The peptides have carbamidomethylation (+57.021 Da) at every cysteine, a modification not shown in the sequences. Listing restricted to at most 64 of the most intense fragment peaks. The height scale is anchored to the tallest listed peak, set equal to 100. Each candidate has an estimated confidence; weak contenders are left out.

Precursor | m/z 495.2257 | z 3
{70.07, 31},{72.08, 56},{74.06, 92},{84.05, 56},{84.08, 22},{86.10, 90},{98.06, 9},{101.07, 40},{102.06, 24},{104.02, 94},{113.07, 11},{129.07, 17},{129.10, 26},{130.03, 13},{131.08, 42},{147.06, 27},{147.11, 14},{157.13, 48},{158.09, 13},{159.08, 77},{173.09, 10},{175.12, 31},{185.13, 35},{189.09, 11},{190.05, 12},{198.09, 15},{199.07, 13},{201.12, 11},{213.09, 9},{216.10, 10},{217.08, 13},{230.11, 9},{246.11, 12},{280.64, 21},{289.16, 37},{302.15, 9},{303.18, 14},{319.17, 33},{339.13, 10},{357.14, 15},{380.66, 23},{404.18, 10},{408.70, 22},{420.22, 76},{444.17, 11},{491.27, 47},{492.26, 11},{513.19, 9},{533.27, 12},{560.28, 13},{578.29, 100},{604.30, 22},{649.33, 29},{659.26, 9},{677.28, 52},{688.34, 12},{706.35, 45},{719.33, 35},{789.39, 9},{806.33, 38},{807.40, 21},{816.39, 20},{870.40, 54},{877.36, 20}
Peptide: TGSESSQTGASATSGR
Certainty: near certain, 99%
Modified residues: none; Elemental formula: C55H94N20O28; Organism: Mus musculus
Peak labels: 175.12 -> y1, 319.17 -> y3, 420.22 -> y4, 578.29 -> y6, 649.33 -> y7, 706.35 -> y8, 807.40 -> y9, 159.08 -> b2, 246.11 -> b3, 158.09 -> y1-NH3, 302.15 -> y3-NH3, 560.28 -> y6-H2O, 280.64 -> y6-H2O++, 688.34 -> y8-H2O, 789.39 -> y9-H2O, 357.14 -> b4-H2O, 444.17 -> b5-H2O, 659.26 -> b7-H2O, 74.06 -> a1, 131.08 -> a2, 129.07 -> internal-GA, 173.09 -> internal-AT, 189.09 -> internal-TS, 198.09 -> internal-SQ-H2O, 199.07 -> internal-SE-H2O, 216.10 -> internal-SQ, 217.08 -> internal-SE, 230.11 -> internal-QT, 84.05 -> immonium E-H2O, 101.07 -> immonium Q, 102.06 -> immonium E

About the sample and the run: Material from Mus musculus was analysed. Conditions of this sample: strain: Pkd1 flox/flox; Pax8rtTA; TetOCre; material: primary kidney cell culture; extract: anti-Anks3 immunoprecipitate, 75 kDa gel band. Proteins were digested with trypsin. Instrument: Q Exactive Plus.